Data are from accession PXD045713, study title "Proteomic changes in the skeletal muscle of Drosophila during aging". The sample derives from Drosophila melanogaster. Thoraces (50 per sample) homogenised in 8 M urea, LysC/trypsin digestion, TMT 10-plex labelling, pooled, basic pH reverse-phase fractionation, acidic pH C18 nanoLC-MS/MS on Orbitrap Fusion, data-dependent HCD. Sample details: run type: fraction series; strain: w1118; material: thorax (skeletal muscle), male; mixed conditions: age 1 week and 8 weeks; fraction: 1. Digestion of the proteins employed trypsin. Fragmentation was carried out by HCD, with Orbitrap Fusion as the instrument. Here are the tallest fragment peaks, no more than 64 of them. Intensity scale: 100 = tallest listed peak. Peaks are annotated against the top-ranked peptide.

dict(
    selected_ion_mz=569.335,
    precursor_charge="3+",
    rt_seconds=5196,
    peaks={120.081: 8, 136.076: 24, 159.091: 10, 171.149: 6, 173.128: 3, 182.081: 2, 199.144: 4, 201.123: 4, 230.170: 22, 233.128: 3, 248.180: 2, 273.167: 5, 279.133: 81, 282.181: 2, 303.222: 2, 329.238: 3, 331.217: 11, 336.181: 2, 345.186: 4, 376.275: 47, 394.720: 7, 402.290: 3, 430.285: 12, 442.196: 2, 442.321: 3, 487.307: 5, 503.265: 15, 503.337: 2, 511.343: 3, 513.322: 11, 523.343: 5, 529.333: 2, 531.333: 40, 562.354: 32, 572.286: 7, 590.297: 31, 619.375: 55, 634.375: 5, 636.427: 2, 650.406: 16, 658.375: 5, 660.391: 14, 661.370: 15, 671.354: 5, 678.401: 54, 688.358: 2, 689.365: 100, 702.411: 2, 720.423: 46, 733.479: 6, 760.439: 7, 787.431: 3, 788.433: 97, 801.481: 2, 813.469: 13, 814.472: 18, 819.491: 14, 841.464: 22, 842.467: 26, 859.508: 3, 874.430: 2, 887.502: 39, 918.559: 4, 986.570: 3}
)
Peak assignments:
376.275 y1
562.354 y2
619.375 y3
720.423 y4
819.491 y5
918.559 y6
331.217 b1
503.265 b3
590.297 b4
689.365 b5
788.433 b6
887.502 b7
986.570 b8
273.167 y2-NH3++
702.411 y4-H2O
801.481 y5-H2O
572.286 b4-H2O
671.354 b5-H2O
303.222 a1
661.370 a5
760.439 a6
859.508 a7
171.149 int VV-CO
173.128 int VT-CO
199.144 int VV
201.123 int VT
159.091 imm W
230.170 cleaved tag
Assignment: [TMT6plex]-TGDSVVVVTGWK[TMT6plex], 99%
Modifications: a TMT 6/10/11-plex tag on the N-terminus and a TMT 6/10/11-plex tag on K12 | Calculated monoisotopic mass: 1704.9816 Da | Matched intensity: 59% | Cleavages seen: 10 of 11 | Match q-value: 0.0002 | Organism: Drosophila melanogaster | Order not fixed by the main ion series: G2-D3